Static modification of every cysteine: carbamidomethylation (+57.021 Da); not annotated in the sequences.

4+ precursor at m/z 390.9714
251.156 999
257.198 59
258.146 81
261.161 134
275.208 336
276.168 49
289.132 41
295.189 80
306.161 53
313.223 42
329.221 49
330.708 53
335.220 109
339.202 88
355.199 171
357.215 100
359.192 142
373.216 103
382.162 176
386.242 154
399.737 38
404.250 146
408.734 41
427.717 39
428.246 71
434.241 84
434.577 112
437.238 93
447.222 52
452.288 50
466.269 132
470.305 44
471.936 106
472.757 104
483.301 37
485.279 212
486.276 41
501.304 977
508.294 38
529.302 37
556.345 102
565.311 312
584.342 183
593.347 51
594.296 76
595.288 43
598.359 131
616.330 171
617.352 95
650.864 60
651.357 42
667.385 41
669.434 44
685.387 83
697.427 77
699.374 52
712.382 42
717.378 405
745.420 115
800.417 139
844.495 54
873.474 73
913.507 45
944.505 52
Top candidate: FLDKLAGVTDPEKK [99%]
PTMs: none
Formula: C71H117N17O22
Calculated mass: 1559.8559 Da
Explained intensity: 66%
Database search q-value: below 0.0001
Protein match: GMP synthase [glutamine-hydrolyzing] (guaA, Q1D5W6)
Position in protein: 287-300
Neutral mass: 1559.856 Da
Stretches of unproven order: none
Fragment annotation:
y2: 275.208
y3: 404.250
y4: 501.304
y4²⁺: 251.156
y5: 616.330
y6: 717.378
y6²⁺: 359.192
y8: 873.474
y8²⁺: 437.238
y9: 944.505
y9²⁺: 472.757
y10²⁺: 529.302
y11²⁺: 593.347
y12²⁺: 650.864
y12³⁺: 434.241
y13³⁺: 471.936
b2: 261.161
b7: 745.420
b7²⁺: 373.216
b8: 844.495
y2-H2O: 257.198
y3-H2O: 386.242
y6-H2O: 699.374
y11-H2O²⁺: 584.342
b4-H2O: 486.276
int(EK): 258.146
int(KLA): 313.223
int(PEK): 355.199
int(LDK): 357.215
y12³⁺ M+1: 434.577

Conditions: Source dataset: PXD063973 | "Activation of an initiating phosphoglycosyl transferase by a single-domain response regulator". The sample analysed here came from Myxococcus xanthus DK 1622. Cleavage enzyme: trypsin. The instrument in this experiment was Orbitrap Exploris 480; ions were fragmented by HCD.